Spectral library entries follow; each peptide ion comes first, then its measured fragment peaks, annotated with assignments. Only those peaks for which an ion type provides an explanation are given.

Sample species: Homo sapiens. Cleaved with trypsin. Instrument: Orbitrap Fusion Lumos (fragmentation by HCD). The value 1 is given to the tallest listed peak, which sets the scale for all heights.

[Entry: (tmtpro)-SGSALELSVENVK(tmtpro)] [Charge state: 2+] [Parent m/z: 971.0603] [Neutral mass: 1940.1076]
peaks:
305.214(0.388) whole tag
392.245(0.135) b1
449.268(0.072) b2
451.319(1.000) y1
536.298(0.080) b3
550.388(0.182) y2
607.336(0.261) b4
664.430(0.217) y3
720.420(0.322) b5
793.473(0.346) y4
849.463(0.495) b6
892.540(0.129) y5
962.056(0.216) parent-H2O²⁺
962.546(0.620) b7
979.571(0.312) y6
1031.568(0.150) b8-H2O
1049.576(0.237) b8
1092.653(0.157) y7
1130.635(0.154) b9-H2O
1221.700(0.137) y8
1277.684(0.244) b10
1334.775(0.098) y9
1391.732(0.145) b11
1490.801(0.295) b12
Est. probability: 0.99

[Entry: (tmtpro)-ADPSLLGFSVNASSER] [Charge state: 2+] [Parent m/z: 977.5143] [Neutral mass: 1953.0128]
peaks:
175.118(0.111) y1
305.214(0.076) whole tag
348.256(0.067) a1
376.251(0.180) b1
478.225(0.033) y4
491.278(1.000) b2
549.262(0.029) y5
646.277(0.039) y6-NH3
663.304(0.027) y6
675.362(0.065) b4
762.372(0.030) y7
788.446(0.078) b5
849.405(0.053) y8
901.530(0.064) b6
958.552(0.031) b7
996.474(0.025) y9
997.476(0.027) y9 isotope
1053.495(0.130) y10
1054.497(0.163) y10 isotope
1105.621(0.024) b8
1166.577(0.070) y11
1445.738(0.024) y14-H2O
1463.746(0.532) y14
1578.770(0.031) y15
Est. probability: 0.99

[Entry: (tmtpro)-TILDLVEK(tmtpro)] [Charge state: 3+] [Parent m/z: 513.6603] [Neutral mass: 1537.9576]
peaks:
201.123(0.042) internal-LD-CO
229.118(0.098) internal-LD
281.679(0.063) y2-H2O²⁺
305.214(0.047) whole tag
340.217(0.022) y3²⁺
342.202(0.020) internal-ILD
406.261(0.066) b1
451.319(0.373) y1
501.334(0.020) b2-H2O
519.345(0.208) b2
562.351(0.117) y2-H2O
580.361(0.673) y2
632.429(0.076) b3
679.429(0.145) y3
729.445(0.066) b4-H2O
747.456(1.000) b4
832.542(0.019) a5
860.539(0.371) b5
Est. probability: 0.99